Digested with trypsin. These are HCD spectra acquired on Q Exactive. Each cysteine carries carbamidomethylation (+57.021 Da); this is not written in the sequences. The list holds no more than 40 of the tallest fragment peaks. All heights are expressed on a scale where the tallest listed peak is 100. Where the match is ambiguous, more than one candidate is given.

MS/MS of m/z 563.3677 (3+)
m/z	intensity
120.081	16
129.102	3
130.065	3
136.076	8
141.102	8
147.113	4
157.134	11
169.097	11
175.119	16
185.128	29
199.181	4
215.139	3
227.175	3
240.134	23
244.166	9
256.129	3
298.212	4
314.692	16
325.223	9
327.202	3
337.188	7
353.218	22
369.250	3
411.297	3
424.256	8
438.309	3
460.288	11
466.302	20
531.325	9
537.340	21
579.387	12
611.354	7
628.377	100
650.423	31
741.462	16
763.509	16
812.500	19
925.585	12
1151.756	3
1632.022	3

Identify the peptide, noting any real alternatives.
IAIPAALLLAIPSGIVR [high, 99%]

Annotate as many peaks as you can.
141.102 internal-PA-CO, 157.134 a2+, 169.097 internal-PA, 175.119 y1+, 185.128 b2+, 199.181 internal-LL-CO, 227.175 internal-LL, 240.134 internal-PAA, 298.212 b3+, 314.692 y6++, 353.218 internal-AIPA, 369.250 internal-AALL, 411.297 internal-ALLL, 438.309 a5+, 466.302 b5+, 531.325 y5+, 537.340 b6+, 579.387 internal-PAALLL, 611.354 y6-NH3+, 628.377 y6+, 650.423 b7+, 741.462 y7+, 763.509 b8+, 812.500 y8+, 925.585 y9+, 1151.756 y11+

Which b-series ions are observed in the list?
b2, b3, b5, b6, b7 and b8.

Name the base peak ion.
m/z 628.377, ion y6+, the last 6 residues (PSGIVR), charge 1+.

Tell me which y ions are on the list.
y1, y5, y6, y7, y8, y9 and y11.

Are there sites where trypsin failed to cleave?
Zero.